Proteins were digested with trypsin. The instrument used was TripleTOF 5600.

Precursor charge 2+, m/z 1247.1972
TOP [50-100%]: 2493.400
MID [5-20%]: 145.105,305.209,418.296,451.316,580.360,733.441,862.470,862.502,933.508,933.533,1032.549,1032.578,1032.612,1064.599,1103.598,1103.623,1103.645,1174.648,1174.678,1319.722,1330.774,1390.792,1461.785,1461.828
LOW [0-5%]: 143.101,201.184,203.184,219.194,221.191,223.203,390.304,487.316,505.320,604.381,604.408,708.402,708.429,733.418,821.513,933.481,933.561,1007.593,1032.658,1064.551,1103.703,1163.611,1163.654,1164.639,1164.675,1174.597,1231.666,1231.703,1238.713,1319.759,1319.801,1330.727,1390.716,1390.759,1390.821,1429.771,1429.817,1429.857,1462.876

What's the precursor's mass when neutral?
2492.380 Da, where the mass equals 2 times (m/z − 1.00728).

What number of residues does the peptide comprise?
It contains 19 residues.

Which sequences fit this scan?
1. (itraq8)-LSVEEAVAAGVVGGEIQEK(itraq8) - firm, 99%

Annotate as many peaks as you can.
390.304 [a1], 418.296 [b1], 451.316 [y1], 487.316 [b2-H2O], 505.320 [b2], 580.360 [y2], 604.408 [b3], 708.429 [y3], 733.441 [b4], 821.513 [y4], 862.470 [b5], 933.508 [b6], 1032.578 [b7], 1064.599 [y7], 1103.623 [b8], 1163.654 [y8], 1174.648 [b9], 1231.666 [b10], 1238.713 [p-NH3^2+], 1319.759 [y10], 1330.774 [b11], 1390.792 [y11], 1429.817 [b12], 1461.828 [y12], 2493.400 [p]

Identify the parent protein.
Epiplakin 1 (EPPK1, A0ABI7VST6), residues 2285 to 2303.